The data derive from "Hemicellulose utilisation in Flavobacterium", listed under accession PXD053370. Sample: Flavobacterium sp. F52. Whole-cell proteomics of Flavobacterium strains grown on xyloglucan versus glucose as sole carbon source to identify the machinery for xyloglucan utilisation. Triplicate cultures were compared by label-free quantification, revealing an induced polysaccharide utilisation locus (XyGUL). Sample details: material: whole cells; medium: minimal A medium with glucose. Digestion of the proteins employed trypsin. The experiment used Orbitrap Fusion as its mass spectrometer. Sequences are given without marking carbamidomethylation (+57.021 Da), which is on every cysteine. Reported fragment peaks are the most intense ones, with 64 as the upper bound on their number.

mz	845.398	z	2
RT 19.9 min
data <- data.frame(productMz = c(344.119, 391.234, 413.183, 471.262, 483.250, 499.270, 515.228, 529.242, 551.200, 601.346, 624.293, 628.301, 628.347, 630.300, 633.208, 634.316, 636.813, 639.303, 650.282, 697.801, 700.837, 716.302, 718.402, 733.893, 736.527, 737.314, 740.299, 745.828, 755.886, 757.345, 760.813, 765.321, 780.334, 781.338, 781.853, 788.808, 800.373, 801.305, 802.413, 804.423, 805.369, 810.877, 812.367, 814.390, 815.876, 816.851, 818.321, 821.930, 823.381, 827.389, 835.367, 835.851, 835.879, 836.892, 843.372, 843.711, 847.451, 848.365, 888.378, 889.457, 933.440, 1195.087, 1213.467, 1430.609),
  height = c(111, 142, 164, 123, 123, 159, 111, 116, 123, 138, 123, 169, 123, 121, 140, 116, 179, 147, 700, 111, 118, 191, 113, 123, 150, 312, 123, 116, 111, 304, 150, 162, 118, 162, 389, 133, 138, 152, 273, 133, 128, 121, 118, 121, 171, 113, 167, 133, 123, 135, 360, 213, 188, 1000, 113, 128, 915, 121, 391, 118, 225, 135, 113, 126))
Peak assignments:
p-NH3++ 836.892
b12++ 650.282
b8+ 888.378
y13-NH3++ 737.314
b7+ 757.345
y7+ 802.413
y8+ 933.440
b6+ 628.301
y14++ 781.338
b5+ 499.270
y3+ 391.234
b13+ 1430.609
a5+ 471.262
y5+ 634.316
y13++ 745.828
Call: KANGQEEMPANEMLK
Est. probability: 99%
PTMs: none; Calculated mass: 1688.7862 Da; Intensity explained: 35%; Bond coverage: 9 of 14; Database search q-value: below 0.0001; Protein: ATP-dependent transporter SufC (sufC, A0A1G5BKR8); Neutral mass: 1688.781 Da